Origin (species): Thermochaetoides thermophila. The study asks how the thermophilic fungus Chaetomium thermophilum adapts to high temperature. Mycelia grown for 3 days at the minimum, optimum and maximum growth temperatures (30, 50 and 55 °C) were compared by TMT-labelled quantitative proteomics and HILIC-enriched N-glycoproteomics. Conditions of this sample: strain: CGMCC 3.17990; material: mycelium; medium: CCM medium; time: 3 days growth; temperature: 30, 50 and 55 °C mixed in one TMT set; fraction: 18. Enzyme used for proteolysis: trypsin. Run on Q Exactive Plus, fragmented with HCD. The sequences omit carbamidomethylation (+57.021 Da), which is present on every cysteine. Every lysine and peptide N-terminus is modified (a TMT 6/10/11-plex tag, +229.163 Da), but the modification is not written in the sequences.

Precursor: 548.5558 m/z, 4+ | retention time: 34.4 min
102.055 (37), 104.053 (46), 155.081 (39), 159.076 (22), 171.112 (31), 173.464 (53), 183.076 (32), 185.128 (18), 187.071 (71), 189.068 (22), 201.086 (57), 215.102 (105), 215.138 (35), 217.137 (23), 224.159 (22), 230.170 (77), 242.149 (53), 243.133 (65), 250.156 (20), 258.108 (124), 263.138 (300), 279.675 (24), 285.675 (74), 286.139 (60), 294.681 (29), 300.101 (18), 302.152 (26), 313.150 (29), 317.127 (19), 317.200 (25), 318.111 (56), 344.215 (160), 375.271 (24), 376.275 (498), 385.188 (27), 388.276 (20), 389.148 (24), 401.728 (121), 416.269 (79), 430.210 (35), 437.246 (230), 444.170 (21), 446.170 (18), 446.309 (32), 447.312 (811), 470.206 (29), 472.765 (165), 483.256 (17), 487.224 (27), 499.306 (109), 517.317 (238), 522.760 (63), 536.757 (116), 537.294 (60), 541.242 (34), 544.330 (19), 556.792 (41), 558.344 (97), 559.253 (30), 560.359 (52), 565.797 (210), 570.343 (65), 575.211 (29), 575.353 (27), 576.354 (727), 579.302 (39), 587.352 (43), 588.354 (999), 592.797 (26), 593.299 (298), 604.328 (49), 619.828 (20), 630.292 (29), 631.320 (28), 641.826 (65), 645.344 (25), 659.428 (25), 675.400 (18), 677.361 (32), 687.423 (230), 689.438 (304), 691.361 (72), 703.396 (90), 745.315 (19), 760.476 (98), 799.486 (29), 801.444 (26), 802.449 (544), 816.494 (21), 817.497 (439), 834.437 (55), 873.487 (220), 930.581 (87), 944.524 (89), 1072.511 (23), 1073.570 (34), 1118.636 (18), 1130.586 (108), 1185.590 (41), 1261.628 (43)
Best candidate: SVTAVDAAEGMIGALEAK, high
Elemental formula: C89[13C]8H165N21[15N]2O31S
Calculated monoisotopic mass: 2190.1972 Da
Precursor error: -1.4 ppm
Matched intensity: 69%
Backbone bonds with an ion: 17 of 17
Protein's organism: Chaetomium thermophilum
Observed mass: 2190.194 Da
Fragment matches:
376.275 → y1
447.312 → y2
224.159 → y2^2
576.354 → y3
689.438 → y4
760.476 → y5
817.497 → y6
930.581 → y7
1118.636 → y9
317.200 → b1
416.269 → b2
517.317 → b3
588.354 → b4
687.423 → b5
802.449 → b6
873.487 → b7
944.524 → b8
1073.570 → b9
1130.586 → b10
1261.628 → b11
558.344 → y3-H2O
279.675 → y3-H2O^2
799.486 → y6-H2O
499.306 → b3-H2O
570.343 → b4-H2O
388.276 → a2
560.359 → a4
659.428 → a5
159.076 → int. DA-CO
171.112 → int. AV
183.076 → int. AE-H2O
185.128 → int. AL
187.071 → int. DA
189.068 → int. GM
201.086 → int. AE
215.102 → int. VD
215.138 → int. LE-CO
242.149 → int. IGA
243.133 → int. LE
258.108 → int. DAA
286.139 → int. AVD
300.101 → int. EGM-H2O
302.152 → int. GMI
318.111 → int. EGM
389.148 → int. AEGM
102.055 → imm E
104.053 → imm M
230.170 → intact tag